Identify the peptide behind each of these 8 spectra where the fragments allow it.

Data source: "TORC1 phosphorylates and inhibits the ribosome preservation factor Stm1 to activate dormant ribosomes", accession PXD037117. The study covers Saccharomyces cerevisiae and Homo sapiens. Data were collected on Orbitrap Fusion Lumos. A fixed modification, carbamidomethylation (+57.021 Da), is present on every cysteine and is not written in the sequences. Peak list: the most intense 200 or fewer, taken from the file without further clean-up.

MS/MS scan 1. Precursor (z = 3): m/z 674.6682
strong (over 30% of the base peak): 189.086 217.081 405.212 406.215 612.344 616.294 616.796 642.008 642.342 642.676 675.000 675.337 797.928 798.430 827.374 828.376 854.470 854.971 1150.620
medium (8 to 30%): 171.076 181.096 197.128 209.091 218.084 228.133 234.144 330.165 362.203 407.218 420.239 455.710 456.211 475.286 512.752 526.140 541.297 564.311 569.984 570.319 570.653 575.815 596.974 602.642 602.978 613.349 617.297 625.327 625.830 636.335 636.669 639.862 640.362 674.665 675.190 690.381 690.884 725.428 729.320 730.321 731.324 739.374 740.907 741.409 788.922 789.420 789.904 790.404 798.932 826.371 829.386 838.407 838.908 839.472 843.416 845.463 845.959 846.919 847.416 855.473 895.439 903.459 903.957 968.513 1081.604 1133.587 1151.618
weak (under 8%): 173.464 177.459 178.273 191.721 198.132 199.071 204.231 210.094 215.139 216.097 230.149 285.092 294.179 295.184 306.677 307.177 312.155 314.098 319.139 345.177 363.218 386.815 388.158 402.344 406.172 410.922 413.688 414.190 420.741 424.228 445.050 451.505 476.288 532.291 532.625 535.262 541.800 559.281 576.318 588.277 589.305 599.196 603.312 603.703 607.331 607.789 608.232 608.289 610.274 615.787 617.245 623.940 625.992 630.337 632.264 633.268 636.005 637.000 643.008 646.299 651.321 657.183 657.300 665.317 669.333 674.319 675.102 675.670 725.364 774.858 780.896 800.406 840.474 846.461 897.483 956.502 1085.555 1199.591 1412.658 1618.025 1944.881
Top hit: SEINTTKS[+79.9663]LENLHLQSK (prob. 99%)
Precursor mass error: -0.1 ppm
Measured neutral mass: 2020.983 Da
Explained peaks: 189.09 [a2]; 199.07 [b2-H2O]; 216.10 [NT internal]; 217.08 [b2]; 218.08 [b2 M+1]; 228.13 [IN internal]; 230.15 [TK internal]; 234.14 [y2]; 306.68 [y5++]; 312.16 [b3-H2O]; 330.17 [b3]; 345.18 [y3-NH3]; 362.20 [y3]; 363.22 [y6++]; 420.24 [y7++]; 420.74 [y7++ M+1]; 475.29 [y4]; 476.29 [y4 M+1]; 541.30 [y9++]; 541.80 [y9++ M+1]; 575.82 [y10-H3PO4++]; 576.32 [y10-H3PO4++ M+1]; 602.64 [y15+++]; 602.98 [y15+++ M+1]; 603.31 [y15+++ M+2]; 612.34 [y5]; 613.35 [y5 M+1]; 616.29 [y10-NH3++]; 639.86 [y11-H3PO4++]; 640.36 [y11-H3PO4++ M+1]; 642.01 [p-H3PO4+++]; 642.34 [p-H3PO4+++ M+1]; 642.68 [p-H3PO4+++ M+2]; 643.01 [p-H3PO4+++ M+3]; 646.30 [b6]; 674.67 [p+++]; 675.00 [p+++ M+1]; 675.34 [p+++ M+2]; 675.67 [p+++ M+3]; 690.38 [y12-H3PO4++]; 690.88 [y12-H3PO4++ M+1]; 725.36 [b13-H3PO4++]; 725.43 [y6]; 739.37 [y12++]; 740.91 [y13-H3PO4++]; 741.41 [y13-H3PO4++ M+1]; 780.90 [y13-H2O++]; 789.90 [y13++]; 790.40 [y13++ M+1]; 797.93 [y14-H3PO4++]; 798.43 [y14-H3PO4++ M+1]; 798.93 [y14-H3PO4++ M+2]; 838.41 [y14-NH3++]; 838.91 [y14-NH3++ M+1]; 839.47 [y7]; 840.47 [y7 M+1]; 843.42 [b8-H3PO4]; 846.92 [y14++]; 847.42 [y14++ M+1]; 854.47 [y15-H3PO4++]; 854.97 [y15-H3PO4++ M+1]; 855.47 [y15-H3PO4++ M+2]; 903.46 [y15++]; 903.96 [y15++ M+1]; 956.50 [b9-H3PO4]; 968.51 [y8]; 1081.60 [y9]; 1085.56 [b10-H3PO4]; 1150.62 [y10-H3PO4]; 1151.62 [y10-H3PO4 M+1]; 1199.59 [b11-H3PO4]

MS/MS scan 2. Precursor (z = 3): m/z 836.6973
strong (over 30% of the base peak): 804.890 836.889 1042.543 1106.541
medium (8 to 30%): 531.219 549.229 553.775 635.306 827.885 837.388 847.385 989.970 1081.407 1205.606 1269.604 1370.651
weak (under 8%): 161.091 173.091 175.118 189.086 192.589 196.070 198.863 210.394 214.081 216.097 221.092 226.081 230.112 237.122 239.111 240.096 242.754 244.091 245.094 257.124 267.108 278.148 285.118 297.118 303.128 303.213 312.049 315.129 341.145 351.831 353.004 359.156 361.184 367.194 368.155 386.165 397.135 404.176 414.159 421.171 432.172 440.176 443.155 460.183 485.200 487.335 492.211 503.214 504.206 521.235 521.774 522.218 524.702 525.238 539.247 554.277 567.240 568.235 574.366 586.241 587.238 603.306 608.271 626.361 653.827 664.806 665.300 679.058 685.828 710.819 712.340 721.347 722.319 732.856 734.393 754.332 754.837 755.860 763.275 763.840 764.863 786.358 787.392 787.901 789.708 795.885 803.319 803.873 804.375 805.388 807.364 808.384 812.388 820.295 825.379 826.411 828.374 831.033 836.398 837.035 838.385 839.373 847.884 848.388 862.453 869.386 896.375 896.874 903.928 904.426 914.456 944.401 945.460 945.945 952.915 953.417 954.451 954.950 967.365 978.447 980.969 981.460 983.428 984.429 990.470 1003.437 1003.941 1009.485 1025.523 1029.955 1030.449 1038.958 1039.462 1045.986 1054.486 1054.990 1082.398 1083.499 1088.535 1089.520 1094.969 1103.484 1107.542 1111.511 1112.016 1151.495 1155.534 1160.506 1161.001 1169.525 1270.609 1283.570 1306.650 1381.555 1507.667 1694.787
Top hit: TSNEATLSVSHNSVNFGGS[+79.9663]YNSR (prob. 85%); TSNEATLSVSHNSVNFGGSYNS[+79.9663]R (prob. 15%)
Precursor mass error: -0.5 ppm
Measured neutral mass: 2507.070 Da
Explained peaks for the leading candidate: 161.09 [a2]; 175.12 [y1]; 189.09 [b2]; 285.12 [b3-H2O]; 297.12 [NEA-H2O internal]; 303.13 [b3]; 315.13 [NEA internal]; 361.18 [VNF internal]; 404.18 [a4]; 414.16 [b4-H2O]; 432.17 [b4]; 485.20 [b5-H2O]; 492.21 [y9-H3PO4++]; 503.21 [b5]; 539.25 [y4]; 586.24 [b6-H2O]; 608.27 [y5-H3PO4]; 664.81 [b13++]; 665.30 [y6-H3PO4]; 710.82 [y13-H3PO4++]; 722.32 [y7-H3PO4]; 754.33 [y14-H3PO4++]; 754.84 [y14-H3PO4++ M+1]; 763.28 [y6]; 786.36 [b8-H2O]; 803.32 [y14++]; 803.87 [y15-H3PO4++]; 804.38 [b8]; 805.39 [b8 M+1]; 820.30 [y7]; 831.03 [p-NH3+++]; 847.39 [y16-H3PO4++]; 847.88 [y16-H3PO4++ M+1]; 848.39 [y16-H3PO4++ M+2]; 869.39 [y8-H3PO4]; 896.38 [y16++]; 896.87 [y16++ M+1]; 903.93 [y17-H3PO4++]; 904.43 [y17-H3PO4++ M+1]; 944.40 [y17-NH3++]; 952.92 [y17++]; 953.42 [y17++ M+1]; 954.45 [y18-H3PO4++]; 954.95 [y18-H3PO4++ M+1]; 967.37 [y8]; 983.43 [y9-H3PO4]; 984.43 [y9-H3PO4 M+1]; 989.97 [y19-H3PO4++]; 990.47 [y19-H3PO4++ M+1]; 1003.44 [y18++]; 1003.94 [y18++ M+1]; 1029.96 [y19-H2O++]; 1030.45 [y19-H2O++ M+1]; 1038.96 [y19++]; 1039.46 [y19++ M+1]; 1054.49 [y20-H3PO4++]; 1054.99 [y20-H3PO4++ M+1]; 1081.41 [y9]; 1082.40 [y9 M+1]; 1094.97 [y20-NH3++]; 1103.48 [y20++]; 1111.51 [y21-H3PO4++]; 1112.02 [y21-H3PO4++ M+1]; 1151.50 [y21-H2O++]; 1160.51 [y21++]; 1161.00 [y21++ M+1]; 1169.53 [y11-H3PO4]; 1283.57 [y12-H3PO4]; 1381.56 [y12]; 1507.67 [y14-H3PO4]

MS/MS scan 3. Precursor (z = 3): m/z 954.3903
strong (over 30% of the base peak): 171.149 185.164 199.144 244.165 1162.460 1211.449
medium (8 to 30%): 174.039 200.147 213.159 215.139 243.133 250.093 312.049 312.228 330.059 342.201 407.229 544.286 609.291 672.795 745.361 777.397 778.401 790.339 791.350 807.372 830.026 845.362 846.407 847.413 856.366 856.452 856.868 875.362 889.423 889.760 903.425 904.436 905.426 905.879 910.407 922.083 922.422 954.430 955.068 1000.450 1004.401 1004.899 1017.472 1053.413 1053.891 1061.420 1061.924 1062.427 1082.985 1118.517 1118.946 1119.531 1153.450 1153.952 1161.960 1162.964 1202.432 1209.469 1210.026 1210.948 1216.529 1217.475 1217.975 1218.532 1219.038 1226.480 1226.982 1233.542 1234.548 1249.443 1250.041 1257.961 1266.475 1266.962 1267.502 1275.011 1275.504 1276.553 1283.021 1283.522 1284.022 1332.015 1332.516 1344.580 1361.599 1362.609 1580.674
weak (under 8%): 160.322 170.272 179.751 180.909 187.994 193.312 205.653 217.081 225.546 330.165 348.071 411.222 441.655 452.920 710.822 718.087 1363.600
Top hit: VVIESNNS[+79.9663]DDESMQDTNGTSNHYPK (prob. 90%); VVIESNNSDDES[+79.9663]MQDTNGTSNHYPK (prob. 10%)
Precursor mass error: -0.1 ppm
Measured neutral mass: 2860.149 Da
Explained peaks for the leading candidate: 171.15 [a2]; 185.16 [VI-CO internal]; 199.14 [b2]; 200.15 [b2 M+1]; 213.16 [VI internal]; 215.14 [IE-CO internal]; 217.08 [ES internal]; 243.13 [IE internal]; 244.17 [y2]; 312.23 [b3]; 330.17 [IES internal]; 342.20 [VIE internal]; 407.23 [y3]; 544.29 [y4]; 672.80 [y12-NH3++]; 745.36 [y6]; 790.34 [y14++]; 846.41 [y7]; 903.43 [y8]; 904.44 [y8 M+1]; 905.43 [y8 M+2]; 1000.45 [y9-NH3]; 1004.40 [y18-H3PO4++]; 1004.90 [y18-H3PO4++ M+1]; 1017.47 [y9]; 1061.42 [y19-H3PO4++]; 1061.92 [y19-H3PO4++ M+1]; 1062.43 [y19-H3PO4++ M+2]; 1118.52 [y10]; 1119.53 [y10 M+1]; 1153.45 [b10]; 1161.96 [y21-H3PO4++]; 1162.46 [y21-H3PO4++ M+1]; 1162.96 [y21-H3PO4++ M+2]; 1202.43 [y21-NH3++]; 1210.95 [y21++]; 1211.45 [y21++ M+1]; 1216.53 [y11-NH3]; 1226.48 [y22-H3PO4++]; 1226.98 [y22-H3PO4++ M+1]; 1233.54 [y11]; 1234.55 [y11 M+1]; 1266.48 [y22-H2O++]; 1266.96 [y22-H2O++ M+1]; 1283.02 [y23-H3PO4++]; 1283.52 [y23-H3PO4++ M+1]; 1284.02 [y23-H3PO4++ M+2]; 1332.02 [y23++]; 1332.52 [y23++ M+1]; 1344.58 [y12-NH3]; 1361.60 [y12]; 1362.61 [y12 M+1]; 1363.60 [y12 M+2]

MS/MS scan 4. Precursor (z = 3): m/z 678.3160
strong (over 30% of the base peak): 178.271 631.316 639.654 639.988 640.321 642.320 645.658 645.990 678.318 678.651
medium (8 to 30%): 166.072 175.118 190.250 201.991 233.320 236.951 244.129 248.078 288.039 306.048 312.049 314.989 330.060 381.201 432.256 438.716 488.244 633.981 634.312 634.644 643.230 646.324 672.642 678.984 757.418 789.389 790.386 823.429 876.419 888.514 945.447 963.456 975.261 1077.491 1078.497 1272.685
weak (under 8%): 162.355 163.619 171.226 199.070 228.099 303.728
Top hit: no confident match
Measured neutral mass: 2031.926 Da

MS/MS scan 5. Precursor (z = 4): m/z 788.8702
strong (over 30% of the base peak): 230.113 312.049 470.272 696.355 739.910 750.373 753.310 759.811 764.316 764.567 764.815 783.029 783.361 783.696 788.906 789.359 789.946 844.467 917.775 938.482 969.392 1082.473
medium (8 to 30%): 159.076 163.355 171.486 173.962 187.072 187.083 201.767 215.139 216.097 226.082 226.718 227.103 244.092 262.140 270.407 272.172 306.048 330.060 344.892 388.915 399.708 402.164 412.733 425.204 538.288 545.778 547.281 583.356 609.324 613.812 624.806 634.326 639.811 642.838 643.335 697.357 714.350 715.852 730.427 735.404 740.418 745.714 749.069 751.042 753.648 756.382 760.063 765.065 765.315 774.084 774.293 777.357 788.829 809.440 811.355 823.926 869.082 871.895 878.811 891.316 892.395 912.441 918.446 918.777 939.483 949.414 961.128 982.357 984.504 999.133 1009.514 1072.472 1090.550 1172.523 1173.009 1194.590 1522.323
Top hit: unknown
Measured neutral mass: 3151.452 Da

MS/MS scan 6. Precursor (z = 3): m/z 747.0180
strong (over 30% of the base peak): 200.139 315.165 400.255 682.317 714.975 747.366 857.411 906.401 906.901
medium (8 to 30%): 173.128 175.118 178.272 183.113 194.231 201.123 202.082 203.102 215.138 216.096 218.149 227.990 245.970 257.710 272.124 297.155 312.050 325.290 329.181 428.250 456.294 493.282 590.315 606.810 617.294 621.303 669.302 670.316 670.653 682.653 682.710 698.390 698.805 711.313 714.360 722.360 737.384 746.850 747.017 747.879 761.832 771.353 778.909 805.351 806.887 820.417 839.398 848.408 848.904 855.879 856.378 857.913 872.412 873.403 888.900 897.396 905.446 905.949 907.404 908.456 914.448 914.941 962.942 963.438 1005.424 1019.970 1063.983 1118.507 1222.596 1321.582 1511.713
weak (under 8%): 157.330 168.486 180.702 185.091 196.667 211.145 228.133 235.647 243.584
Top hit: LSNITTSTTSDIST[+79.9663]FDKEAK (prob. 70%); LSNITTSTTSDIS[+79.9663]TFDKEAK (prob. 30%)
Measured neutral mass: 2238.032 Da
Explained peaks for the leading candidate: 173.13 [a2]; 183.11 [b2-H2O]; 185.09 [TT-H2O internal]; 200.14 [y2-H2O]; 201.12 [b2]; 202.08 [SN internal]; 203.10 [TT internal]; 215.14 [IT internal]; 218.15 [y2]; 228.13 [NI internal]; 297.16 [b3-H2O]; 315.17 [b3]; 329.18 [y3-H2O]; 400.26 [a4]; 428.25 [b4]; 590.32 [y5]; 711.31 [y12++]; 714.36 [p-H3PO4+++]; 737.38 [y6]; 747.02 [p+++]; 761.83 [y13++]; 805.35 [y14++]; 806.89 [y15-H3PO4++]; 820.42 [y7-H3PO4]; 855.88 [y15++]; 856.38 [y15++ M+1]; 857.41 [y16-H3PO4++]; 857.91 [y16-H3PO4++ M+1]; 897.40 [y16-H2O++]; 906.40 [y16++]; 906.90 [y16++ M+1]; 907.40 [y16++ M+2]; 962.94 [y17++]; 963.44 [y17++ M+1]; 1005.42 [y8]; 1019.97 [y18++]; 1118.51 [y9]; 1222.60 [y11-H3PO4]; 1511.71 [y14-H3PO4]

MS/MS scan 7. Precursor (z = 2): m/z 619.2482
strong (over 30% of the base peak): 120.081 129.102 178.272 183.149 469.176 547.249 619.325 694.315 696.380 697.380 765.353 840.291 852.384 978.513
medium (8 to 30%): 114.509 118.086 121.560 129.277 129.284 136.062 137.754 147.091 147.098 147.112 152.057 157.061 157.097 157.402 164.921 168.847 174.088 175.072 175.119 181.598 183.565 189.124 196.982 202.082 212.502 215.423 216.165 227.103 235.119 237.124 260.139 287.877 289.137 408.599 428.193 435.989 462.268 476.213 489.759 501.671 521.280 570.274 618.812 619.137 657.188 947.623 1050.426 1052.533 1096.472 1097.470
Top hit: AS[+79.9663]FSAFADEGR (prob. 98%)
Precursor mass error: +0.5 ppm
Measured neutral mass: 1236.482 Da
Explained peaks: 120.08 [immonium F]; 175.12 [y1]; 476.21 [y4]; 547.25 [y5]; 694.32 [y6]; 765.35 [y7]; 852.38 [y8]

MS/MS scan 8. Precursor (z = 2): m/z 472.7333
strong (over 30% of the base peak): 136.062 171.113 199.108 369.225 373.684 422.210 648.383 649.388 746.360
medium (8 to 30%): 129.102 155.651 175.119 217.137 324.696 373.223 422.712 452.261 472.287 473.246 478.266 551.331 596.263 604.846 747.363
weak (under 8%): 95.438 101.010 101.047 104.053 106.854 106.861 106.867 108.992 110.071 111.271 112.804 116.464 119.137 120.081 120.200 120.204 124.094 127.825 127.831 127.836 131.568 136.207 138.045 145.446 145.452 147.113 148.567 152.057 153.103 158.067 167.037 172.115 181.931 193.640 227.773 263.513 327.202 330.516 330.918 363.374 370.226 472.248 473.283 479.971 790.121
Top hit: TPS[+79.9663]RYLK (prob. 95%)
Precursor mass error: -0.8 ppm
Measured neutral mass: 943.452 Da
Explained peaks: 129.10 [y1-H2O]; 147.11 [y1]; 171.11 [a2]; 172.12 [a2 M+1]; 199.11 [b2]; 324.70 [y5-H3PO4++]; 373.22 [y6-H3PO4++]; 373.68 [y5++]; 422.21 [y6++]; 422.71 [y6++ M+1]; 648.38 [y5-H3PO4]; 649.39 [y5-H3PO4 M+1]; 746.36 [y5]; 747.36 [y5 M+1]